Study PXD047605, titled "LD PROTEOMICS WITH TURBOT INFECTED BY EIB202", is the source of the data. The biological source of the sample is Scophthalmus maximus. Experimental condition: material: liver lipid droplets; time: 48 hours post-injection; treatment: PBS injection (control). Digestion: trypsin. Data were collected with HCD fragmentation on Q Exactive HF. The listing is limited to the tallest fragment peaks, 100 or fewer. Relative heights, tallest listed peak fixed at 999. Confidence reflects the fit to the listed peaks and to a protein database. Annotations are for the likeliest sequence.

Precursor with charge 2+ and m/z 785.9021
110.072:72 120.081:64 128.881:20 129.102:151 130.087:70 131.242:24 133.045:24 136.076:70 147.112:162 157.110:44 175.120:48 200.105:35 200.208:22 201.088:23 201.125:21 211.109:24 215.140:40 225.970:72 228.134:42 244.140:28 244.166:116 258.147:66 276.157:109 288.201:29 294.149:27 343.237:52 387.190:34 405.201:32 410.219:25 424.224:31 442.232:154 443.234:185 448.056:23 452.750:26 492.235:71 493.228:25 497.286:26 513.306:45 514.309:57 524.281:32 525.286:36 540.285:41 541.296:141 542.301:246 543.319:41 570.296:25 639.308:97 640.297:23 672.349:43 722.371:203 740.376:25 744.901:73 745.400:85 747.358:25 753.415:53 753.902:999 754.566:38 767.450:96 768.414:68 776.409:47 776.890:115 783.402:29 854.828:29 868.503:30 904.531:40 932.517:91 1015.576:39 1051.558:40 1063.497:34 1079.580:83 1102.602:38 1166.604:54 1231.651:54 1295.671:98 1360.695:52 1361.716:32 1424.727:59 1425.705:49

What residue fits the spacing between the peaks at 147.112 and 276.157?
The observed gap, 129.045, agrees with the residue mass of glutamate (E), 129.043.

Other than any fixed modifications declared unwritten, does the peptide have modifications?
Yes, list oxidation on M6.

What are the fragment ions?
147.112 [y1 +K]; 276.157 [y2 +E]; 405.201 [y3 +E]; 492.235 [y4 +S]; 639.308 [y5 +F]; 672.349 [b6]; 410.219 [b7++ +F]; 932.517 [b8 +I]; 1079.580 [b9 +F]; 540.285 [b9++]; 1166.604 [b10 +S]; 1295.671 [b11 +E]; 1424.727 [b12 +E]; 129.102 [y1-H2O]; 130.087 [y1-NH3]; 258.147 [y2-H2O]; 387.190 [y3-H2O]; 1015.576 [b9-CH4SO]; 1231.651 [b11-CH4SO]; 1360.695 [b12-CH4SO]; 776.890 [precursor-H2O++]; 120.081 [immonium F]

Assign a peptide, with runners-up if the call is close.
RPISAM[Oxidation]FIFSEEK - 0.99

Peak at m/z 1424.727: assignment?
At m/z 1424.727 the ion is b12, which denotes the first 12 residues (RPISAMFIFSEE), charge 1+.

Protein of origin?
Ataxin-7-like protein 3 (ATXN7L3, A0A2U9CTD7), residues 401 to 413 (not unique: other genes encoding it, 2).

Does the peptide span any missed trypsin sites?
No.